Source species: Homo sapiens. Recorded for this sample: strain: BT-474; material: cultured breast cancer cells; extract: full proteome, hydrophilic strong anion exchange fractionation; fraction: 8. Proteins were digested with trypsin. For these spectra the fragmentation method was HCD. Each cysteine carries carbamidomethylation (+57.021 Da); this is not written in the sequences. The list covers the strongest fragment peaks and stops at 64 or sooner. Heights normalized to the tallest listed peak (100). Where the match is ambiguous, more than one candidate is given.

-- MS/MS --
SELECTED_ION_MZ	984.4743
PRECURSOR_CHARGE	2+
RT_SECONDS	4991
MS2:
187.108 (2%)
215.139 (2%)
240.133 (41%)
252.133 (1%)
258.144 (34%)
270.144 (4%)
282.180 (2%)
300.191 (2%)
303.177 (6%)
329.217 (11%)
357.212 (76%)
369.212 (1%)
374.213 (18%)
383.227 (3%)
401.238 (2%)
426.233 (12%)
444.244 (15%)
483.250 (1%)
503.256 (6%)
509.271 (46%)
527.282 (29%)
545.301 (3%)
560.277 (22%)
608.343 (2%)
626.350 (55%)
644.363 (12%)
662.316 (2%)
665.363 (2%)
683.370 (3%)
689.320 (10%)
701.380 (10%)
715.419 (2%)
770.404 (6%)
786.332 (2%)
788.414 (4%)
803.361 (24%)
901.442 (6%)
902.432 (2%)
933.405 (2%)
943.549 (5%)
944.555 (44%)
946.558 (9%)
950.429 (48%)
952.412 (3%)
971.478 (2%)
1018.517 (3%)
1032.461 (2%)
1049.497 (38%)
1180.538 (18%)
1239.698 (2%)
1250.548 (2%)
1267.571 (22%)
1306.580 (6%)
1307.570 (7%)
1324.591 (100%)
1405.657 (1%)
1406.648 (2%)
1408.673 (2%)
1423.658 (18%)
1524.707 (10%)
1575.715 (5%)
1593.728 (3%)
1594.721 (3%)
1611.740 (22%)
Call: [Carbamyl]-TLVSTVGSMVFNEGEAQR (0.99)
Modified residues: carbamylation on the N-terminus
Formula: C82H134N24O30S
Calculated monoisotopic mass: 1966.9418 Da
Precursor error: -4.0 ppm
Matched intensity: 83%
From protein: Ribosome-binding protein 1 (RRBP1, Q9P2E9)
Protein positions: 652-669
Protein's organism: Homo sapiens
Assignments: int VS = 187.11 | b2-H2O = 240.13 | b2 = 258.14 | int LVS-H2O = 282.18 | int LVS = 300.19 | y2 = 303.18 | a3 = 329.22 | b3 = 357.21 | y3 = 374.21 | int LVST = 401.24 | b4-H2O = 426.23 | b4 = 444.24 | y4 = 503.26 | b5-H2O = 527.28 | y5 = 560.28 | b6-H2O = 626.35 | b6 = 644.36 | b7-H2O = 683.37 | y6 = 689.32 | b7 = 701.38 | b8-H2O = 770.40 | y7-NH3 = 786.33 | b8 = 788.41 | y7 = 803.36 | b9-H2O = 901.44 | y8-NH3 = 933.41 | y8 = 950.43 | b10 = 1018.52 | y9 = 1049.50 | y10 = 1180.54 | y11-NH3 = 1250.55 | y11 = 1267.57 | y12-H2O = 1306.58 | y12-NH3 = 1307.57 | y12 = 1324.59 | y13-H2O = 1405.66 | b13 = 1408.67 | y13 = 1423.66 | y14 = 1524.71 | y15-H2O = 1593.73 | y15-H2O iso1 = 1594.72 | y15 = 1611.74